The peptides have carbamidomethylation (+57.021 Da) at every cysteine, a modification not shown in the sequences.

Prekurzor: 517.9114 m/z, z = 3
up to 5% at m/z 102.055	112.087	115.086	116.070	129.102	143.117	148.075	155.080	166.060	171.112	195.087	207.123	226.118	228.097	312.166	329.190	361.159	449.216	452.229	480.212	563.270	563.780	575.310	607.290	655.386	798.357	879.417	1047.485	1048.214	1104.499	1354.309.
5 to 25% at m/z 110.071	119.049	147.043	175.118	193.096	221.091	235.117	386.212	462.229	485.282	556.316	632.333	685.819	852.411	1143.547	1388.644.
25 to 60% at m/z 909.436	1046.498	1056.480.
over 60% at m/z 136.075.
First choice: YGTSPHGGYGLGTER (prob. 99%)
Mods: none; Theoretical neutral mass: 1550.7114 Da; Explained intensity: 72%; Bond coverage: 10 of 14; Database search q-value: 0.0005; Protein match: asparagine--tRNA ligase (DASC09_036600, A0AAV5QPV8); Position in protein: 510-524; Neutral mass: 1550.712 Da; Residues whose order the peaks leave open: T3-S4, G8-Y9, G12-E14
Matched peaks: 175.118 -> y1 +R; 462.229 -> y4 +GTE; 575.310 -> y5 +L; 632.333 -> y6 +G; 852.411 -> y8 +GY; 909.436 -> y9 +G; 1046.498 -> y10 +H; 1143.547 -> y11 +P; 1388.644 -> y14 +GTS; 221.091 -> b2 +YG; 563.270 -> y11-H2O²⁺; 685.819 -> y14-H2O²⁺; 193.096 -> a2; 143.117 -> internal-GL-CO; 171.112 -> internal-GL; 195.087 -> internal-HG; 207.123 -> internal-PH-CO; 235.117 -> internal-PH; 102.055 -> imm(E); 110.071 -> imm(H); 112.087 -> imm(R-NH3); 136.075 -> imm(Y)

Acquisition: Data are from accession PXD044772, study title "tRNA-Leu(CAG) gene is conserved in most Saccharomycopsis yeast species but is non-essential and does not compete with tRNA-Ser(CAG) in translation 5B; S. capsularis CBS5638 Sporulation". The sample is from Saccharomycopsis capsularis. Cells from sporulation plates (YM agar, 25°C, 24 days) lysed and digested with LysC/trypsin using the Preomics iST kit, with or without iST column fractionation; C18 nanoLC (60 or 180 min) on Q Exactive, data-dependent top-12 HCD. Digested with trypsin. These spectra were measured on Q Exactive. Multiply charged fragments may be listed at their singly charged m/z, since the data were charge-deconvoluted.